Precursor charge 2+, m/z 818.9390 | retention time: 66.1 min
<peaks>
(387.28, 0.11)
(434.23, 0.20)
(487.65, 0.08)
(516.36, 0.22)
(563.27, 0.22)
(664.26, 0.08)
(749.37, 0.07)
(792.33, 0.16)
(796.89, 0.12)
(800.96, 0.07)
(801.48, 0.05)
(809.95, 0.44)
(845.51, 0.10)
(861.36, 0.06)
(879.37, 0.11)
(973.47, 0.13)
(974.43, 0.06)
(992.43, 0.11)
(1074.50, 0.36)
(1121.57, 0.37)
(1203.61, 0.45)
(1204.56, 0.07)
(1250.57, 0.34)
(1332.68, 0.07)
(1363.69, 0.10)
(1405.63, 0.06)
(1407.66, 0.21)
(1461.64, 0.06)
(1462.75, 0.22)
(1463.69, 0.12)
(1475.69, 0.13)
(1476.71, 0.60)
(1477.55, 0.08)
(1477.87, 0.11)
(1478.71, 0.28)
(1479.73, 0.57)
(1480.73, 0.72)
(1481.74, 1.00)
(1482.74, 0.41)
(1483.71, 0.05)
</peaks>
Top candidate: [TMTpro]-EETGASLEEIVR [almost certain]
Formula: C63[13C]7H118N16[15N]2O26
Calculated mass: 1635.8640 Da
Bond coverage: 10 of 11
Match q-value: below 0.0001
Taxon: Streptomyces formicae
Precursor neutral mass: 1635.863 Da
Residues whose order the peaks leave open: G4-A5
Peak identities:
<peaks>
(387.28, 0.11) y3
(434.23, 0.20) b1
(487.65, 0.08) y9^2
(516.36, 0.22) y4
(563.27, 0.22) b2
(664.26, 0.08) b3
(749.37, 0.07) ?
(792.33, 0.16) b5
(796.89, 0.12) ?
(800.96, 0.07) ?
(801.48, 0.05) ?
(809.95, 0.44) p-18^2
(845.51, 0.10) y7
(861.36, 0.06) b6-18
(879.37, 0.11) b6
(973.47, 0.13) y9
(974.43, 0.06) ?
(992.43, 0.11) b7
(1074.50, 0.36) y10
(1121.57, 0.37) b8
(1203.61, 0.45) y11
(1204.56, 0.07) y11 iso1
(1250.57, 0.34) b9
(1332.68, 0.07) ?
(1363.69, 0.10) b10
(1405.63, 0.06) ?
(1407.66, 0.21) ?
(1461.64, 0.06) ?
(1462.75, 0.22) b11
(1463.69, 0.12) b11 iso1
(1475.69, 0.13) ?
(1476.71, 0.60) ?
(1477.55, 0.08) ?
(1477.87, 0.11) ?
(1478.71, 0.28) ?
(1479.73, 0.57) ?
(1480.73, 0.72) ?
(1481.74, 1.00) ?
(1482.74, 0.41) ?
(1483.71, 0.05) ?
</peaks>

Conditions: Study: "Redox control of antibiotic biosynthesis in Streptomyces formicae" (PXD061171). Species sampled: Streptomyces formicae. The sample: material: whole-cell biomass; medium: SFM agar; time: 5 days growth. Peptides were generated by digestion with trypsin. Which instrument and fragmentation? Orbitrap Eclipse and CID. MS2 resolution: low (0.5 m/z tolerance).